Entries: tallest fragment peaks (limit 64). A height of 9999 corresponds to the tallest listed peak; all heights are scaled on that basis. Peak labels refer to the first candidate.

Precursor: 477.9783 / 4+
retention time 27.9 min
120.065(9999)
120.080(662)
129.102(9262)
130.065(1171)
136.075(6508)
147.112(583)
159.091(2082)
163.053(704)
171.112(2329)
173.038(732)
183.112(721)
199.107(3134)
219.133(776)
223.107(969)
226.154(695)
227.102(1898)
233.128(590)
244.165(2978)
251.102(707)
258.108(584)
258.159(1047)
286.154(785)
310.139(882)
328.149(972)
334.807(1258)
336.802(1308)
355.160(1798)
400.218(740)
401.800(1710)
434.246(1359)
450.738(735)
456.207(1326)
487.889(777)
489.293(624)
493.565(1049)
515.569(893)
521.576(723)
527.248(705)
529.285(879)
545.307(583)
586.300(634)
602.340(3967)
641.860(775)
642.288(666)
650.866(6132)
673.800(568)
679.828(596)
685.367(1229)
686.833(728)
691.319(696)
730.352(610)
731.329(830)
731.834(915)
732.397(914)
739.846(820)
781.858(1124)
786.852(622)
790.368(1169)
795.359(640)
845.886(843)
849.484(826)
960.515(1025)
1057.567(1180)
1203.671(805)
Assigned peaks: y1 (120.065), immonium Y (136.075), b2 (199.107), a2 (171.112), immonium W (159.091), PEQ internal (355.160), b4 (456.207), b13^2+ (781.858), b3 (328.149), b3-H2O (310.139), b14^2+ (845.886), y2 (219.133), b11^2+ (686.833), b13^3+ (521.576), b5 (642.288), b12^2+ (730.352)
Peptide call: TPEQWKSHKSYSCQVT 99%
Chemical formula: C83H125N23O27S
Calculated mass: 1907.8836 Da
Matched intensity: 36%
Backbone bonds with an ion: 9 of 15
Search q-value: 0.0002
Protein: Immunoglobulin lambda constant 3 (IGLC3, P0DOY3)
Residues: 75-90
Order taken from the database: T1-P2, K6-Y11

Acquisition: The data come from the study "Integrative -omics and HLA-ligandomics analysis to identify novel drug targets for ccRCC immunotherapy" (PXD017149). Biological source: Homo sapiens. HLA class I (W6/32) and class II (Tü39, L243) peptide complexes immunoaffinity purified from tissue; peptides analysed by reversed-phase nanoLC-MS/MS on LTQ Orbitrap, five technical replicates per sample; Proteome Discoverer search, unspecific cleavage, 5% FDR. Recorded for this sample: material: tumor tissue; clinical group: clear cell renal cell carcinoma; extract: HLA class II peptides (Tü39 and L243 immunoprecipitation). The experiment did not involve protease digestion of the sample. Mass spectrometer: LTQ Orbitrap. Fragmentation method: HCD.